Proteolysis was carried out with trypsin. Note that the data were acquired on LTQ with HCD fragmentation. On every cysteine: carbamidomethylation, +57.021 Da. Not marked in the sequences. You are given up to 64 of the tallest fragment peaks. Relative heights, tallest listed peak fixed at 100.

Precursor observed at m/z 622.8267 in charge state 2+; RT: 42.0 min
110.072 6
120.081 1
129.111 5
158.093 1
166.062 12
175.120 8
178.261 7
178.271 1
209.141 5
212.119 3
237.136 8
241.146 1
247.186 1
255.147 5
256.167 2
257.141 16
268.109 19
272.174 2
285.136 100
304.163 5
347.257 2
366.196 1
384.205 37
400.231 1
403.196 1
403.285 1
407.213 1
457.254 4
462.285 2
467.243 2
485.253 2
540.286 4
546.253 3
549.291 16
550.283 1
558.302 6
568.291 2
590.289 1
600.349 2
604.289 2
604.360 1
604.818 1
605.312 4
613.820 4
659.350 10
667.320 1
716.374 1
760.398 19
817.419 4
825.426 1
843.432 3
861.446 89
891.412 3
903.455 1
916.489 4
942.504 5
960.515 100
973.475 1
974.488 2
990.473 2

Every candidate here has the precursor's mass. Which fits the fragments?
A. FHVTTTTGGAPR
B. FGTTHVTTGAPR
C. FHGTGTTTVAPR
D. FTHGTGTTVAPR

Choose A, FHVTTTTGGAPR. Matched b and y fragment ions: 14 for A, 5 for B, 6 for C and 4 for D.

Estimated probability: 0.99
Peak labels:
mz,ion
110.072,Imm-H
120.081,Imm-F
158.093,y1-NH3
175.120,y1
209.141,internal HV-CO
237.136,internal HV
255.147,y2-NH3
257.141,a2
272.174,y2
285.136,b2
366.196,b3-H2O
384.205,b3
400.231,y4
457.254,y5
467.243,b4-H2O
485.253,b4
540.286,y6-H2O
549.291,y11++
558.302,y6
568.291,b5-H2O
613.820,p-H2O++
659.350,y7
760.398,y8
843.432,y9-H2O
861.446,y9
942.504,y10-H2O
960.515,y10
973.475,b10
Probable second peptide in the scan: AALVSHSNFGSR (2+), giving b3 256.167, y6 667.320, y8 891.412, y9 990.473